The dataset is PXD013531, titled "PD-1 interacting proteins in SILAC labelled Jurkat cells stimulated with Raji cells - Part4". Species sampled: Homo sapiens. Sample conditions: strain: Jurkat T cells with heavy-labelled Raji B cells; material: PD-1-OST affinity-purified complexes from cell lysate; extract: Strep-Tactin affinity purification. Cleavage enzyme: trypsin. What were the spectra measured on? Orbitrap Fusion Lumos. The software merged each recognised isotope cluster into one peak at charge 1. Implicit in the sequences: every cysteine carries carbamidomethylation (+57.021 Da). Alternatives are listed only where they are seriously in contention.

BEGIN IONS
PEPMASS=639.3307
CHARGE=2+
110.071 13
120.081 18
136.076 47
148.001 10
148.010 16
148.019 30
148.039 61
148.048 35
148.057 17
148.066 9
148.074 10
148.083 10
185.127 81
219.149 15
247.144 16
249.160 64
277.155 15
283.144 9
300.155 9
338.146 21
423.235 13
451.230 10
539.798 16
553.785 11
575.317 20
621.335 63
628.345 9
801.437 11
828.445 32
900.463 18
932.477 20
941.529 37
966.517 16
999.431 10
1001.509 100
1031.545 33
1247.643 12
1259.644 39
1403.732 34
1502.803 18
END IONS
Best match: YITGTDILDMK(+8.01) [30%]; alternatively something unlisted [70%]
Measured neutral mass: 1276.647 Da
Fragment annotation: imm(Y) (136.076), a2 (249.160), b2 (277.155), y8 (900.463), y9 (1001.509)